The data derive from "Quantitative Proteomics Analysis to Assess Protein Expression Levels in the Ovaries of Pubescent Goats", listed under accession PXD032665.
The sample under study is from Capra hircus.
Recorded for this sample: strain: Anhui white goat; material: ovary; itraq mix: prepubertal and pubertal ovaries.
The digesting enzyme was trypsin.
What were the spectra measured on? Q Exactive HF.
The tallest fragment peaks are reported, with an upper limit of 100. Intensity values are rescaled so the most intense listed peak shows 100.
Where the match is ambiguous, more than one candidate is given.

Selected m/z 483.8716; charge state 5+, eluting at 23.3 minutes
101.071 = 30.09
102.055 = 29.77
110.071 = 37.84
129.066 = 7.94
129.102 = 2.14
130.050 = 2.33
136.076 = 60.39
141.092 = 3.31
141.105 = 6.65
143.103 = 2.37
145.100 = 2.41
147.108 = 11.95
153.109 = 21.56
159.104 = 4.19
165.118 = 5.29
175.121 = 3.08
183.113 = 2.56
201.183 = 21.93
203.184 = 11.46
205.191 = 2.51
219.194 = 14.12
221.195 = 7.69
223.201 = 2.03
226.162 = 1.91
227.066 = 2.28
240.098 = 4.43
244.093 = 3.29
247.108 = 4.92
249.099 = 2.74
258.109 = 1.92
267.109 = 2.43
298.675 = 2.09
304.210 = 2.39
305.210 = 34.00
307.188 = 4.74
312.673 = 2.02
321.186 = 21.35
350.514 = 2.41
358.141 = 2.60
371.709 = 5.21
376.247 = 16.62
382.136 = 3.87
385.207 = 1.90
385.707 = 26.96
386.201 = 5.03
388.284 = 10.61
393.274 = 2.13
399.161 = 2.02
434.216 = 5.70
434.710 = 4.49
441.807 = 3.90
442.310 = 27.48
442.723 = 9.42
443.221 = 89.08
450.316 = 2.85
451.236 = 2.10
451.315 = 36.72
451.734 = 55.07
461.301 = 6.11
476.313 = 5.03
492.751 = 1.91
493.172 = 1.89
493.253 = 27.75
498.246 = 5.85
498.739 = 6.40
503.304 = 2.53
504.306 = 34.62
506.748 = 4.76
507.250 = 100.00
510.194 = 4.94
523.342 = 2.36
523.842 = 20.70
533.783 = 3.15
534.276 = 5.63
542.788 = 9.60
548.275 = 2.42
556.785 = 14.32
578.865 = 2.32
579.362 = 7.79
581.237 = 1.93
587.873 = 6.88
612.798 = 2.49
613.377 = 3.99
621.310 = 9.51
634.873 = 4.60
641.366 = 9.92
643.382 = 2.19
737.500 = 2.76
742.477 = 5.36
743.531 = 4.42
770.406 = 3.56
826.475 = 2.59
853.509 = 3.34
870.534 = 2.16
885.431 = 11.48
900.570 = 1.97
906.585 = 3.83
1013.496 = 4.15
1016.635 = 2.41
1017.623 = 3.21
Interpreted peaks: b6++ = 507.250 | b5++ = 443.221 | Y immonium = 136.076 | H immonium = 110.071 | y1+ = 451.315 | b2+ = 504.306 | intact tag = 305.210 | Q immonium = 101.071 | E immonium = 102.055 | y2++ = 442.310 | b4++ = 385.707 | b3++ = 321.186 | y3++ = 523.842 | b1+ = 376.247 | b7++ = 556.785 | b5+ = 885.431 | b3+ = 641.366 | b8++ = 621.310 | y4-NH3++ = 579.362 | y4++ = 587.873 | b6-NH3++ = 498.739 | b6-H2O++ = 498.246 | b5-H2O++ = 434.216 | a2+ = 476.313 | int(QHED) = 510.194 | b5-NH3++ = 434.710 | int(EQ-H2O) = 240.098 | b6+ = 1013.496 | a3+ = 613.377 | int(HED) = 382.136 | b4+ = 770.406 | int(DQ) = 244.093 | int(HE-H2O) = 249.099 | b8-NH3++ = 612.798 | int(HE) = 267.109 | b7-NH3++ = 548.275 | y5-H2O++ = 643.382 | b3-NH3++ = 312.673 | int(EQ) = 258.109 | y1++ = 226.162
Assignment: [iTRAQ8plex]-AQHEDQVEQYK[iTRAQ8plex]K[iTRAQ8plex]
Estimated probability: 99%
Close rivals: none in contention
PTMs: an iTRAQ 8-plex tag on the N-terminus, an iTRAQ 8-plex tag on K11 and an iTRAQ 8-plex tag on K12
Monoisotopic mass: 2414.3322 Da
Precursor error: -4.4 ppm
Explained intensity: 66%
Stretches of unproven order: none